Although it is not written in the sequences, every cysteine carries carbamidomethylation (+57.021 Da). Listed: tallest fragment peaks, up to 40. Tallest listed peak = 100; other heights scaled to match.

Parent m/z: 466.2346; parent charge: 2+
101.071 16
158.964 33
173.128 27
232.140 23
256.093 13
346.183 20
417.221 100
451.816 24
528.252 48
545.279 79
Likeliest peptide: EGSLQANGR (0.99)
Mods: none | Elemental formula: C36H62N14O15 | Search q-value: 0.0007 | Protein's organism: Equus caballus | Precursor neutral mass: 930.455 Da | Order not fixed by the main ion series: E1-L4, G8-R9
Peak labels:
y2	232.14
y3	346.18
y4	417.22
y5	545.28
y5-NH3	528.25
b3-H2O	256.09
imm. Q	101.07

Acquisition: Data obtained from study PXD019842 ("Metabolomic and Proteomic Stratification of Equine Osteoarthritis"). This one is from Equus caballus. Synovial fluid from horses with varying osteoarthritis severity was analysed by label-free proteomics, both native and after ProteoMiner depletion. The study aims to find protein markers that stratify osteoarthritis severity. Sample details: material: synovial fluid; extract: ProteoMiner depleted. Peptides were generated by digestion with trypsin. Instrument | Q Exactive.